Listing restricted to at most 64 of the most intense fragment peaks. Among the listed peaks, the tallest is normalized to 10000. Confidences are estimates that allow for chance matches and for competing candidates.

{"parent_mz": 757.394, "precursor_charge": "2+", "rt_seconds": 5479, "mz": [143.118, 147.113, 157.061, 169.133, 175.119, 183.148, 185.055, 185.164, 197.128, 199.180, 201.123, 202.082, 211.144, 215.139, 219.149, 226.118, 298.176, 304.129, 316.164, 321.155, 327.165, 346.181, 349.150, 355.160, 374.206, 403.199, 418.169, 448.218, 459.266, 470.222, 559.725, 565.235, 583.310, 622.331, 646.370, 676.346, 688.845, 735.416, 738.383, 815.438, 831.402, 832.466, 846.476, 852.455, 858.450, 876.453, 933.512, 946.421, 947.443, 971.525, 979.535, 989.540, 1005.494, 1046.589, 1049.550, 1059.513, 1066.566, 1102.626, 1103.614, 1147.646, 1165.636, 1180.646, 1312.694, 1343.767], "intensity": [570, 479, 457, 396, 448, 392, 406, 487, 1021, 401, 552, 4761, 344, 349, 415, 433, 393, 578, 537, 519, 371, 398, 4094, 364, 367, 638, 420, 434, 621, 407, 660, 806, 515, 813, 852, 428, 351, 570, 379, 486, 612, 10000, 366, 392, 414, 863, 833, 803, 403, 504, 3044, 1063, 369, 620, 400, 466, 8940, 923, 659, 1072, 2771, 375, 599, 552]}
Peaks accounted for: y1 175.119, y3 346.181, y4 459.266, y5 622.331, y6 735.416, y7 832.466, y8 979.535, y9 1066.566, y10 1165.636, y11 1312.694, b2 202.082, b3 349.150, b4 448.218, y7-17 815.438, b2-17 185.055, a3 321.155, internal PL-28 183.148, internal PL 211.144, internal PLY 374.206
Assignment: SNFVSFPLYLNGR
Estimated probability: 99%
Lower-ranked matches: nothing close
PTMs: none
Elemental formula: C71H104N18O19
Calculated mass: 1512.7725 Da
Explained intensity: 62%
Organism: Homo sapiens
Stretches of unproven order: S1-N2, N11-G12

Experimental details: In terms of species, the sample is from Homo sapiens. Recorded for this sample: strain: NB4; material: cells; medium: RPMI-1640; method: label-free nanoLC-MS/MS, Q Exactive, Top10 HCD. Peptides were fragmented with HCD.